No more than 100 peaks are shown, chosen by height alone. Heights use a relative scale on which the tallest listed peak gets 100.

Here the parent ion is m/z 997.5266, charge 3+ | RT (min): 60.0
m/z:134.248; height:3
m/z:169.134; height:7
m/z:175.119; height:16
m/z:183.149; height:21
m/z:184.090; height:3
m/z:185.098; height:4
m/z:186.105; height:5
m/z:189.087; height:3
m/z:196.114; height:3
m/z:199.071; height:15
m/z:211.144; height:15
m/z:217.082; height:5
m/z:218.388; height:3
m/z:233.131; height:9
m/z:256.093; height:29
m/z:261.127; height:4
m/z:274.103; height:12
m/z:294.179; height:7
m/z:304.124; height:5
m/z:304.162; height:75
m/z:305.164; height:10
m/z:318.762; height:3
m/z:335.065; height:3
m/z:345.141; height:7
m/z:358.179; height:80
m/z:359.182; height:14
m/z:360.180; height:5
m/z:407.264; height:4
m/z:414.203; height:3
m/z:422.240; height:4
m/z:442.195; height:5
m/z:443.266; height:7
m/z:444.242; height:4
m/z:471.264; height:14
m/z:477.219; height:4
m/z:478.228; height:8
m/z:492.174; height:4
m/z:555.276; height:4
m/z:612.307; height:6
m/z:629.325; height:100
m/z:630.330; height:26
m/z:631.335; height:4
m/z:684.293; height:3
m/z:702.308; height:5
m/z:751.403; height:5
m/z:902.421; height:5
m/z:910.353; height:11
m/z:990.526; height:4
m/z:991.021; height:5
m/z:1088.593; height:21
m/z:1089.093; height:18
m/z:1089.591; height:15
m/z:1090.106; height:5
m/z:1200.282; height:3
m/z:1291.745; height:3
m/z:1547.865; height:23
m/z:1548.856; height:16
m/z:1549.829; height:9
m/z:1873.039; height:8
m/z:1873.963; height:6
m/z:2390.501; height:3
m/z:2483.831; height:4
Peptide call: DTGAPIM[Oxidation]IPVGPATLGRIVNVTGDPIDER
Probability: 90%
Theoretical neutral mass: 2989.5543 Da
Mass error: +1.2 ppm
Share of listed intensity explained: 76%
Bond coverage: 12 of 28
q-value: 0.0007
Order taken from the database: D1-T2, P9-V10, G11-V21, T22-D24, P25-D27
Marked peaks: {"175.119": "y1", "183.149": "PI-CO internal", "189.087": "a2", "199.071": "b2-H2O", "211.144": "PI internal", "217.082": "b2", "233.131": "IM[Oxidation]-CO internal", "256.093": "b3-H2O", "261.127": "IM[Oxidation] internal", "274.103": "b3", "304.162": "y2", "305.164": "y2 M+1", "345.141": "b4", "358.179": "PIM[Oxidation] internal", "359.182": "PIM[Oxidation] internal M+1", "422.240": "PVGPA internal", "442.195": "b5", "471.264": "PIM[Oxidation]I internal", "555.276": "b6", "612.307": "y5-NH3", "629.325": "y5", "630.330": "y5 M+1", "631.335": "y5 M+2", "684.293": "b7-H2O", "702.308": "b7", "751.403": "b8-CH4SO", "902.421": "y8", "990.526": "y19++", "991.021": "y19++ M+1", "1088.593": "y21++", "1089.093": "y21++ M+1", "1089.591": "y21++ M+2"}

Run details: Recorded for this sample: material: conidial surface peptides (trypsin shaving); medium: potato dextrose agar. Proteins were digested with trypsin. Note that the instrument was Q Exactive HF.